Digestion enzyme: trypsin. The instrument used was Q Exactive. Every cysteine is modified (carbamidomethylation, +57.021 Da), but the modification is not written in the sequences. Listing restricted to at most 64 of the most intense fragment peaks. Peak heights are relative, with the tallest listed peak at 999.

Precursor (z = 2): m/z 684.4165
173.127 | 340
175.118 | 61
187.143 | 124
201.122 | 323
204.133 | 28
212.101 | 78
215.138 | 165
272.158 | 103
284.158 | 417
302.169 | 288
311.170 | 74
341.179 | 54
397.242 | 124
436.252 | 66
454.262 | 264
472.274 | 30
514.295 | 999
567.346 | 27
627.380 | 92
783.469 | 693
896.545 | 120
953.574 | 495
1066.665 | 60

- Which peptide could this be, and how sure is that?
  1. SLTLGIVGLPNVGK	0.99

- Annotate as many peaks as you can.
  a2 (173.127) | int. LT-28 (187.143) | b2 (201.122) | y2 (204.133) | int. PN (212.101) | int. LT (215.138) | int. TLG (272.158) | b3-18 (284.158) | b3 (302.169) | int. PNV (311.170) | b4-18 (397.242) | b5-18 (454.262) | b5 (472.274) | y5 (514.295) | b6-18 (567.346) | y6 (627.380) | y8 (783.469) | y9 (896.545) | y10 (953.574) | y11 (1066.665)

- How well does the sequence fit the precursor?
  Calculation gives m/z 684.4165, hence an error of 0.0 ppm.